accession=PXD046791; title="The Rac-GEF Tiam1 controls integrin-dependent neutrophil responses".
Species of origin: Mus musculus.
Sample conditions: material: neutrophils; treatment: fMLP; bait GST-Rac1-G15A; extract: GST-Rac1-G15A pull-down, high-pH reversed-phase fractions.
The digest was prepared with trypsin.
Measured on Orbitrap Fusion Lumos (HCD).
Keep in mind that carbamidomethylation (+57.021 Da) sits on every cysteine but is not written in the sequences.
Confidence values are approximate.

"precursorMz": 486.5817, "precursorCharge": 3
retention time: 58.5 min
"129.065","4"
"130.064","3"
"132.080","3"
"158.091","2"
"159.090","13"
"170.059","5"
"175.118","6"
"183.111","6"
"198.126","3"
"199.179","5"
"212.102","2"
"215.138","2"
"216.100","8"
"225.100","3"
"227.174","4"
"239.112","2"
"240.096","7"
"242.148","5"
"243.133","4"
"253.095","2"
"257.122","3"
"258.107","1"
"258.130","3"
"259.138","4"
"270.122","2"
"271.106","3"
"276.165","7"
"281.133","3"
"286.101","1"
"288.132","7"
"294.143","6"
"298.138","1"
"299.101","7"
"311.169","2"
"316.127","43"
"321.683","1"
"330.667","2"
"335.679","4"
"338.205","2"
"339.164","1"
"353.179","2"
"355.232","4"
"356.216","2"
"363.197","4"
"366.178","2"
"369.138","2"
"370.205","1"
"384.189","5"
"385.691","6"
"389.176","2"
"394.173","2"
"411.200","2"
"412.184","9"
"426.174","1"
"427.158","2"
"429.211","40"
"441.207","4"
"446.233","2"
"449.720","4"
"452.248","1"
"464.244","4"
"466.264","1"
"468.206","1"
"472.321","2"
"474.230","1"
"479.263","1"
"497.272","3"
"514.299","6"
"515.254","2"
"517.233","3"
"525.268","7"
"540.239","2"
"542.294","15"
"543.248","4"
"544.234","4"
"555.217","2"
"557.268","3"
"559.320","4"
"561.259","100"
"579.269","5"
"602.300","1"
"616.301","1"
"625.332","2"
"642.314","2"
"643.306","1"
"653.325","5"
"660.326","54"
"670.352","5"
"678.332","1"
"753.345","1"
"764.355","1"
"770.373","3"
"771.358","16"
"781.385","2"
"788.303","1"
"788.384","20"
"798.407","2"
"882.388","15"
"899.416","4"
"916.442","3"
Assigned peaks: 158.091 [y1-NH3], 159.090 [immonium W], 175.118 [y1], 199.179 [LL-CO internal], 215.138 [EL-CO internal], 227.174 [LL internal], 242.148 [LQ internal], 243.133 [EL internal], 257.122 [QQ internal], 259.138 [y2-NH3], 276.165 [y2], 281.133 [y5²⁺], 286.101 [N(-nh3)TS internal], 288.132 [a2], 298.138 [VN(-nh3)T internal], 316.127 [b2], 330.667 [y6²⁺], 338.205 [ELL-H2O internal], 355.232 [LLQ internal], 356.216 [ELL internal], 363.197 [y3], 370.205 [LQQ internal], 385.691 [y7-H2O²⁺], 411.200 [b3-H2O], 429.211 [b3], 446.233 [y4-H2O], 449.720 [y8-H2O²⁺], 464.244 [y4], 514.299 [a4], 542.294 [b4], 543.248 [y5-H2O], 544.234 [y5-NH3], 561.259 [y5], 642.314 [y6-H2O], 643.306 [y6-NH3], 653.325 [b5-NH3], 660.326 [y6], 670.352 [b5], 770.373 [y7-H2O], 771.358 [y7-NH3], 781.385 [b6-NH3], 788.384 [y7], 798.407 [b6], 899.416 [y8-NH3], 916.442 [y8]
Sequence: WELLQQVN(-nh3)TSTR
Assignment confidence: likely, 75%
Other possibilities: nothing close
Measured neutral mass: 1456.723 Da